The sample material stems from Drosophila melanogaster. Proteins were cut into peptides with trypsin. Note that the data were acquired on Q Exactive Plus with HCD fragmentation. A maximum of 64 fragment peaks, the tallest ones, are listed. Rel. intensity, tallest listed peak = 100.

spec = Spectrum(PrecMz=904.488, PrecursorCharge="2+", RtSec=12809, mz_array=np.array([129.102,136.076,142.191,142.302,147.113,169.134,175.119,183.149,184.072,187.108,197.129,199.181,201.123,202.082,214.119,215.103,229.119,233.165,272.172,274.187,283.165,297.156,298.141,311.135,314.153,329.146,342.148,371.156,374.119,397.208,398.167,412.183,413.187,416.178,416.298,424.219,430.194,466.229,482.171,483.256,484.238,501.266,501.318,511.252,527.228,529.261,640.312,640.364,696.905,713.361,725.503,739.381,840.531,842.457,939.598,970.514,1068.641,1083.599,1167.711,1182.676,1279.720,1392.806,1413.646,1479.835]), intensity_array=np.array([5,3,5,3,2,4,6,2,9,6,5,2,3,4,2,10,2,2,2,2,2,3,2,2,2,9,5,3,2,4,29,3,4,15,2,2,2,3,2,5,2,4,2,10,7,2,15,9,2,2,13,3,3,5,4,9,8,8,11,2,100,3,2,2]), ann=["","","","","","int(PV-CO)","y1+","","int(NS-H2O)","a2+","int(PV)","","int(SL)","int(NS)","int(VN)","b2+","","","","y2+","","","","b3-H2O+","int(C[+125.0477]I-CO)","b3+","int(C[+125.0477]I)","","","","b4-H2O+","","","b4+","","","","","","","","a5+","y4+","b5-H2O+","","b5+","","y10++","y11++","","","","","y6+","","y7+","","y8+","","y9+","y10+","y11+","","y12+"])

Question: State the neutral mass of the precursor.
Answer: From (m/z − 1.00728) × 2 we get 1806.961 Da.

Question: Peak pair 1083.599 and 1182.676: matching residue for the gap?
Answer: It works out to 99.077, which fits valine (V) (residue mass 99.068).

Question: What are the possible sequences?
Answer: DVNSLPVIQC[+125.0477]INIVR
Certainty: very high
Not ruled out: nothing close

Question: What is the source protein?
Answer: Secretory 24AB, isoform A (Sec24AB, A1Z813), residues 497 to 511 (not unique: other genes encoding it, 1).

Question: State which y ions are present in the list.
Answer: y1, y2, y4, y6, y7, y8, y9, y10, y11 and y12.

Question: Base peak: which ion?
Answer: Peak at m/z 1279.720, assigned y10+: the last 10 residues (PVIQCINIVR), charge 1+.